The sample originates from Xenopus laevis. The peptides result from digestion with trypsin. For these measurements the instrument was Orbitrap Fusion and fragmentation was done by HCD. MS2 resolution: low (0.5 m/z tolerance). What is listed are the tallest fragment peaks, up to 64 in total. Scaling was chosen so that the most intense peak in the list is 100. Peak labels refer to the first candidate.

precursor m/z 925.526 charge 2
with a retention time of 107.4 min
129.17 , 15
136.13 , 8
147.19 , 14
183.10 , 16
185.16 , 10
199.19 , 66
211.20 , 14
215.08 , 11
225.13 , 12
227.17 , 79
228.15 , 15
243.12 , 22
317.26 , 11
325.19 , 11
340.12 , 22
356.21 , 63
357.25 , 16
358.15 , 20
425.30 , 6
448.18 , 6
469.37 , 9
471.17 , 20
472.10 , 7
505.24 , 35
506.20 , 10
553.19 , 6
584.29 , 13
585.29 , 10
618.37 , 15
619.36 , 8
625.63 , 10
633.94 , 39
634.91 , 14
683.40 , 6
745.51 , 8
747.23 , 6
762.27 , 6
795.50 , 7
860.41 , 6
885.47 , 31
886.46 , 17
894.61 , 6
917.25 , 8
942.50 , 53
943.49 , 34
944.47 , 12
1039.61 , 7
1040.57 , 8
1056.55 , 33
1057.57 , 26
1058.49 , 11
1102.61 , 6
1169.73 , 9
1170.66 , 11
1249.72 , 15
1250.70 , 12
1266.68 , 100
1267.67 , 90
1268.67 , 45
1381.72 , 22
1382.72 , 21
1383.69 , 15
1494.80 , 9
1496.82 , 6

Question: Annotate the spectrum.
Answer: 147.19 is y1, 199.19 is a2, 227.17 is b2, 243.12 is y2-NH3, 317.26 is y3, 356.21 is b3, 357.25 is b3+i, 448.18 is y4, 469.37 is b4, 505.24 is y5, 506.20 is y5+i, 584.29 is b5, 618.37 is y6, 633.94 is y13²⁺, 885.47 is y9, 886.46 is y9+i, 917.25 is p-NH3²⁺, 942.50 is y10, 943.49 is y10+i, 1039.61 is y11-NH3, 1056.55 is y11, 1057.57 is y11+i, 1102.61 is b11-NH3, 1169.73 is y12, 1249.72 is y13-NH3, 1250.70 is y13-NH3+i, 1266.68 is y13, 1267.67 is y13+i, 1381.72 is y14, 1382.72 is y14+i, 1494.80 is y15

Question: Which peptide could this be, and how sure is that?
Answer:
1. LLELDPLNGPGLIGMGIK | firm